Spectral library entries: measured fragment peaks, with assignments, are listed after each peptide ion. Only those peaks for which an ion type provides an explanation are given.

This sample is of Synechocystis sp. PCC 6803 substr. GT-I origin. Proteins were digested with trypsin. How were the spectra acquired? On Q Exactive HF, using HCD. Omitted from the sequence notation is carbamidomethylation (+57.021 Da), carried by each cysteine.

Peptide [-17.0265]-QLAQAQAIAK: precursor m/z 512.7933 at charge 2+
84.05 5 a1
86.10 100 L/I immonium
101.07 13 Q immonium
129.10 7 y1-H2O
130.09 5 y1-NH3
147.11 11 y1
197.13 16 a2
200.10 16 AQ internal
218.15 18 y2
268.16 8 a3
271.14 7 AQA internal
296.16 13 b3
313.19 13 LAQ internal
331.24 7 y3
402.27 12 y4
424.22 7 b4
495.26 6 b5
530.33 7 y5
601.37 33 y6
712.40 15 y7-NH3
Chance of being right: 0.99

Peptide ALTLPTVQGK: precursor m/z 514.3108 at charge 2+
74.06 4 T immonium
84.05 5 Q-NH3 immonium
86.10 63 L/I immonium
101.07 5 Q immonium
157.13 53 a2
185.13 30 b2
187.14 18 LT-CO internal
204.13 4 y2
215.14 9 LT internal
268.17 38 b3-H2O
286.18 33 b3
314.18 4 y3-H2O
315.17 4 y3-NH3
315.18 20 y6++
332.19 11 y3
381.25 8 b4-H2O
426.23 9 PTVQ internal
431.26 7 y4
532.31 4 y5
611.35 6 y6-H2O
629.36 100 y6
742.45 11 y7
843.49 19 y8
Chance of being right: 0.99